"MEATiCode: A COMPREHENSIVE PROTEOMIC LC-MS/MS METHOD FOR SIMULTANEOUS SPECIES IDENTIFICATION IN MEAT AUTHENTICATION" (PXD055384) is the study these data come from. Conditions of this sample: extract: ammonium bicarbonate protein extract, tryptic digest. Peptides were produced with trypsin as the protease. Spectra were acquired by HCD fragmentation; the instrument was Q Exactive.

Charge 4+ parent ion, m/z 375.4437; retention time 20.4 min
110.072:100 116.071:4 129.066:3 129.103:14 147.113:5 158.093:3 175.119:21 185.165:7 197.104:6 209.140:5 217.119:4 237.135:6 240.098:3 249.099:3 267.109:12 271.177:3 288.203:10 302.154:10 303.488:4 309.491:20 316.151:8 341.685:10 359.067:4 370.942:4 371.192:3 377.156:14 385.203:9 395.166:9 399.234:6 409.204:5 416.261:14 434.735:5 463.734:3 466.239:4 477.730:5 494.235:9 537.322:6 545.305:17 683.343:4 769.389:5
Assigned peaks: [(175.119, "y_1+"), (288.203, "y_2+"), (416.261, "y_3+"), (545.305, "y_4+"), (341.685, "y_5++"), (769.389, "y_6+"), (385.203, "y_6++"), (434.735, "y_7++"), (267.109, "b_2+"), (395.166, "b_3+"), (494.235, "b_4+"), (316.151, "b_5++"), (409.204, "b_7++"), (477.730, "b_8++"), (158.093, "y_1-NH3+"), (271.177, "y_2-NH3+"), (399.234, "y_3-NH3+"), (249.099, "b_2-H2O+"), (377.156, "b_3-H2O+"), (466.239, "a_4+"), (370.942, "precursor-H2O++++"), (209.140, "int VH-CO"), (237.135, "int VH"), (371.192, "int EQI"), (110.072, "immonium H")]
Interpretation: HEQVHVSHEQIR [0.99]
Precursor mass error: +1.3 ppm | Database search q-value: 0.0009 | Neutral mass: 1497.746 Da | Stretches of unproven order: H1-E2